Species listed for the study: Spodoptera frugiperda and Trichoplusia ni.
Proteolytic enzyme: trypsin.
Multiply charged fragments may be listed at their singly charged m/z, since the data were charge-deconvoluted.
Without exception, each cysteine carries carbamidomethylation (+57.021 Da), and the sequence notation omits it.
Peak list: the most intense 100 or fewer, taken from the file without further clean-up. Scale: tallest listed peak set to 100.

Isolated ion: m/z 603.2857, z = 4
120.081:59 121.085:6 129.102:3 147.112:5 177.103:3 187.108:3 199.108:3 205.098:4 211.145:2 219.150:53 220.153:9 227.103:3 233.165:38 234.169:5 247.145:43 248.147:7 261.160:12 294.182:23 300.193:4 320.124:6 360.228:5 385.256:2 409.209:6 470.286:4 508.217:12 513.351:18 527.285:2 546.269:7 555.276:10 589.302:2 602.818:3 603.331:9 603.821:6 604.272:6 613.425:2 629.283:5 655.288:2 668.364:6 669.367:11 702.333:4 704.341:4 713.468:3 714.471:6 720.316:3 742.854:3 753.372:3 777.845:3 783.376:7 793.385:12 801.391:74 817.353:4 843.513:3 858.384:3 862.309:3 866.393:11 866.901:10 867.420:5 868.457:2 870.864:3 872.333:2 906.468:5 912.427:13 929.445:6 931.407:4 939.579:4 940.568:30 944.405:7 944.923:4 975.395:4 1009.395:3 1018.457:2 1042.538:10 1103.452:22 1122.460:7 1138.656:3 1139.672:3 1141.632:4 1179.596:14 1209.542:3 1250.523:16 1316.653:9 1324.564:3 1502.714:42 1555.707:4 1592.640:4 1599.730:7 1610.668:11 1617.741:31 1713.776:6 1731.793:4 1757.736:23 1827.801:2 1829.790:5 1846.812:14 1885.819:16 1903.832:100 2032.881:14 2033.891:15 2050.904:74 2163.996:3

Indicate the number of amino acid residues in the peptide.
21 amino acid residues.

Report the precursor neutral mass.
2409.114 Da = 4 × (m/z − 1.00728).

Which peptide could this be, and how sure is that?
VFIFGDNN(deam)GEHHLQPGTHDFK (0.90) / VFIFGDN(deam)NGEHHLQPGTHDFK (0.05)
Too few site-determining ions to place the modification firmly.

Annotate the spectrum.
Imm-F (120.081), Imm-F+i (121.085), y1-H2O (129.102), y1 (147.112), int. FG-CO (177.103), int. FG (205.098), a2 (219.150), a2+i (220.153), int. FI-CO (233.165), int. FI-CO+i (234.169), b2 (247.145), b2+i (248.147), int. FI (261.160), y2 (294.182), int. FGD (320.124), b3 (360.228), y3 (409.209), int. PGTHD (508.217), y4 (546.269), int. PGTHDF (655.288), y6 (704.341), y13-H2O^2 (742.854), y7-H2O (783.376), b7 (793.385), y7 (801.391), y15^2 (866.393), y15^2+i (866.901), y8-NH3 (912.427), y8 (929.445), y9 (1042.538), y10 (1179.596), y11 (1316.653), y13 (1502.714), y14-H2O (1599.730), y14 (1617.741), y15-H2O (1713.776), y15 (1731.793), y16-NH3 (1829.790), y16 (1846.812), y17-H2O (1885.819), y17 (1903.832), y18-H2O (2032.881), y18-H2O+i (2033.891), y18 (2050.904), y19 (2163.996)

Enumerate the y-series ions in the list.
y1, y2, y3, y4, y6, y7, y8, y9, y10, y11, y13, y14, y15, y16, y17, y18 and y19.

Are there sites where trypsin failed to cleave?
Missed cleavages: none.

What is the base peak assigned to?
The identity of the m/z 1903.832 peak is y17: the last 17 residues (GDNNGEHHLQPGTHDFK), charge 1+.